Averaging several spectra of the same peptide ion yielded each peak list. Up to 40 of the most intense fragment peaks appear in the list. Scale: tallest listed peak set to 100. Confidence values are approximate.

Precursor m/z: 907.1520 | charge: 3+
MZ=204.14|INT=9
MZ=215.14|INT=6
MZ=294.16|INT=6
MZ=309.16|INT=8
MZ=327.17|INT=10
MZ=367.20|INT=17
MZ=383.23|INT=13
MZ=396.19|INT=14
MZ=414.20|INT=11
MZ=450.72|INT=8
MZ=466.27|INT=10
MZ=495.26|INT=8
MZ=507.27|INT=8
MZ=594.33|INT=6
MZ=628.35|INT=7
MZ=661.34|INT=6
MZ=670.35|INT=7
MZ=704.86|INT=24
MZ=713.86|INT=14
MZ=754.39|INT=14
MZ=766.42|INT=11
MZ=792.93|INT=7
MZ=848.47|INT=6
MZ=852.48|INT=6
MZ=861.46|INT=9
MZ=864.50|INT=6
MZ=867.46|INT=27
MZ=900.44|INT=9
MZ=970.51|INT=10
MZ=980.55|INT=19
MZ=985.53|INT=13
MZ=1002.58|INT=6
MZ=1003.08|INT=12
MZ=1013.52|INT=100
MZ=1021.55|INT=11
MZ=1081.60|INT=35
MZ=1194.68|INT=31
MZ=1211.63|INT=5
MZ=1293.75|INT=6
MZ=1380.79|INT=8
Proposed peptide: [+43.0058]-LHTYRDAIPTQSVLTITSNVVYGK (0.99)
PTMs: carbamylation on the N-terminus | Intensity explained: 82% | Cleavages seen: 14 of 23 | Order not fixed by the main ion series: L1-H2, T3-A7, P9-T10, S18-V20, G23-K24
Interpreted peaks:
y2+	204.14
y3+	367.20
y4+	466.27
y7+	766.42
y8+	867.46
y9+	980.55
y10+	1081.60
y11+	1194.68
y12+	1293.75
y13+	1380.79
b2+	294.16
b7+	900.44
b7++	450.72
b8+	1013.52
b8++	507.27
b10+	1211.63
b11++	670.35
b12++	713.86
b11-H2O++	661.34
b12-H2O++	704.86
b13-H2O++	754.39
b15-H2O++	861.46
a8+	985.53
int(LT)	215.14
int(PTQ-H2O)	309.16
int(PTQ)	327.17
int(AIPT)	383.23
int(PTQS)	414.20

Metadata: The origin of the sample is Escherichia coli. Fragmentation was done with HCD.